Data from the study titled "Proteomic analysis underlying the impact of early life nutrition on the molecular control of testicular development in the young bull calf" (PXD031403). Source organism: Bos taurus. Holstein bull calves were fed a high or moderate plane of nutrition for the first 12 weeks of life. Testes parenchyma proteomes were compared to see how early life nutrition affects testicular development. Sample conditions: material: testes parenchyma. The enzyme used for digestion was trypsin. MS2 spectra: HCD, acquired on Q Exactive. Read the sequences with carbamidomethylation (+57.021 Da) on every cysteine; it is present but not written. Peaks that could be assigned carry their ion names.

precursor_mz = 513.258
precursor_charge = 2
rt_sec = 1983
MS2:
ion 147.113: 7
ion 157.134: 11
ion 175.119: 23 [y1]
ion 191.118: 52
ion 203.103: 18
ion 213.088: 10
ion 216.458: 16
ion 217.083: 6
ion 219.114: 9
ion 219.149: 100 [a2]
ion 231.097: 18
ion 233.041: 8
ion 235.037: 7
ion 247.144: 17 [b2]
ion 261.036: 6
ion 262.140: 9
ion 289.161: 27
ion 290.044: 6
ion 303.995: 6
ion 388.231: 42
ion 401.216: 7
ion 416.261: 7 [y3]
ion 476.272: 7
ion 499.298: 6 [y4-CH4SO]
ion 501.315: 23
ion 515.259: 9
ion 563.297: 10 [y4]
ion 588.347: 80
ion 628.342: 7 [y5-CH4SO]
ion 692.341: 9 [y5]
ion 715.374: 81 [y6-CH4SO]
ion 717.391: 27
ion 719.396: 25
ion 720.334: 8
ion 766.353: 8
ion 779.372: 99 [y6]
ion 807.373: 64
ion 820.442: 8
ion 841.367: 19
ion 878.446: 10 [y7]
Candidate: FVSEM(ox)LQR
How sure: 99%
Lower-ranked matches: none found
Mods: oxidation on M5
Theoretical neutral mass: 1024.5012 Da
Intensity explained: 40%
Backbone bonds with an ion: 6 of 7
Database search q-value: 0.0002
Protein match: Guanine deaminase (GDA, A0AAA9S969)
Protein positions: 194-201
Protein's organism: Bos taurus